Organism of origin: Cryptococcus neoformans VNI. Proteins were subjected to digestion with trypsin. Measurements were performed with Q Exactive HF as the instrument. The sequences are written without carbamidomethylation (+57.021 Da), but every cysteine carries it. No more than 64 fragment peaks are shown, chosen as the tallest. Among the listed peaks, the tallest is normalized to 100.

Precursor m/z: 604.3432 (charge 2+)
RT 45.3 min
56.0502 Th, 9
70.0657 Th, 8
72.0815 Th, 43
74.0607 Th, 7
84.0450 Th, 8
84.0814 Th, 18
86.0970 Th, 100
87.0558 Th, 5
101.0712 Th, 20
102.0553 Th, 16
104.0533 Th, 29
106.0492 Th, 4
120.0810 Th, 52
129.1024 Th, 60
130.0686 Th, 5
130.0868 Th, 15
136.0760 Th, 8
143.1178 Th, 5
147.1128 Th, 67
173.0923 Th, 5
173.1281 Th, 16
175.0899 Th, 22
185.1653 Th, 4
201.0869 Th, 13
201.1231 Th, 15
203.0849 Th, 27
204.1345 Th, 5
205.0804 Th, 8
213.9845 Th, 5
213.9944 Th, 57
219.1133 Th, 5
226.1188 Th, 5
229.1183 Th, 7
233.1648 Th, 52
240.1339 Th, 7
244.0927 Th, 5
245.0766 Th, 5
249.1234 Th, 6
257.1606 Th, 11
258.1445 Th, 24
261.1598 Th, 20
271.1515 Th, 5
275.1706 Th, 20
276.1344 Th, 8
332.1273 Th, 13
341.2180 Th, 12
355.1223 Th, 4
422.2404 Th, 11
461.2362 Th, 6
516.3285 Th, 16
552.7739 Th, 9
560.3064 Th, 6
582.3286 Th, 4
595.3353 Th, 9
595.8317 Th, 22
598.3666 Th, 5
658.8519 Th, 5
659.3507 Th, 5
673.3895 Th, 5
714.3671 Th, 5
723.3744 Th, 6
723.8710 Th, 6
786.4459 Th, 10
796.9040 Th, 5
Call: NRLTLSTFQK, almost certain, 99%
Molecular formula: C53H90N16O16; Intensity explained: 47%; Cleavages seen: 5 of 9; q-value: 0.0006; Taxon: Cryptococcus neoformans
Assignments: 147.1128 is y(1) | 275.1706 is y(2) | 422.2404 is y(3) | 271.1515 is b(2) | 598.3666 is b(5) | 786.4459 is b(7) | 129.1024 is y(1)-H2O | 130.0868 is y(1)-NH3 | 257.1606 is y(2)-H2O | 258.1445 is y(2)-NH3 | 87.0558 is a(1) | 595.3353 is precursor-H2O^2 | 595.8317 is precursor-NH3^2 | 74.0607 is immonium T | 84.0450 is immonium Q-NH3 | 84.0814 is immonium K-NH3 | 86.0970 is immonium L/I | 101.0712 is immonium Q | 120.0810 is immonium F